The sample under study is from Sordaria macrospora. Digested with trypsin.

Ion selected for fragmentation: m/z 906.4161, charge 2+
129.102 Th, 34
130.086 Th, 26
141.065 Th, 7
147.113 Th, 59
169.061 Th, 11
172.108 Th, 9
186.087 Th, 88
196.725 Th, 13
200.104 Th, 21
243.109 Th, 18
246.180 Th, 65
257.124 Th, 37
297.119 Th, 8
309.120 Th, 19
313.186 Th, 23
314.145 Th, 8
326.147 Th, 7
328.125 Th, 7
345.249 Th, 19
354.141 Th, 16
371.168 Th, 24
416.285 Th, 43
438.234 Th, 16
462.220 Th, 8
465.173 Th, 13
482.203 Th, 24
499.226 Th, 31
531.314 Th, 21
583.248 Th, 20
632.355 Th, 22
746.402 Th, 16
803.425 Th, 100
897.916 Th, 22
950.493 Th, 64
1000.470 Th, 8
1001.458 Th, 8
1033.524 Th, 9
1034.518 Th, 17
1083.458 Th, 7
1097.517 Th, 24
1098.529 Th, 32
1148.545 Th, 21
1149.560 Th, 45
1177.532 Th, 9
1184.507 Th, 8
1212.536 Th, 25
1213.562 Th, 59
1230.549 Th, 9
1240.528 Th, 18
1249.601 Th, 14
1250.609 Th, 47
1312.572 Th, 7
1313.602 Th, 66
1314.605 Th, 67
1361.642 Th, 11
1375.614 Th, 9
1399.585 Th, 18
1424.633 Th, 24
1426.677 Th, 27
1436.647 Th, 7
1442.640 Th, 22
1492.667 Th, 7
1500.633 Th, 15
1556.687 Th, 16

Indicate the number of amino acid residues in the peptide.
17 residues long.

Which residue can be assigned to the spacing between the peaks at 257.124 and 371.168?
The residue matching the gap of 114.044 is asparagine (N), residue mass 114.043.

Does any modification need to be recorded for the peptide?
Yes: oxidation on M8.

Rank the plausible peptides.
* ANANQTDM(ox)FGNTDAVVK (firm)

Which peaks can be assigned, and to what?
129.102: y1-H2O | 130.086: y1-NH3 | 147.113: y1 | 169.061: b2-NH3 | 186.087: b2 | 243.109: internal-NQ | 246.180: y2 | 257.124: b3 | 314.145: internal-ANQ | 345.249: y3 | 354.141: b4-NH3 | 371.168: b4 | 416.285: y4 | 482.203: b5-NH3 | 499.226: b5 | 531.314: y5 | 583.248: b6-NH3 | 632.355: y6 | 746.402: y7 | 803.425: y8 | 950.493: y9 | 1033.524: y10-CH4SO | 1097.517: y10 | 1098.529: y10 13C | 1249.601: y12-CH4SO | 1313.602: y12 | 1314.605: y12 13C | 1424.633: y13-NH3

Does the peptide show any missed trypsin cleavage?
None present.

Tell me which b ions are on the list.
b2, b3, b4 and b5.

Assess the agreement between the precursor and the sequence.
The calculated m/z comes out at 906.4151, for an error of +1.1 ppm.

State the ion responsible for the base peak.
The identity of the m/z 803.425 peak is y8: the last 8 residues (GNTDAVVK), charge 1+.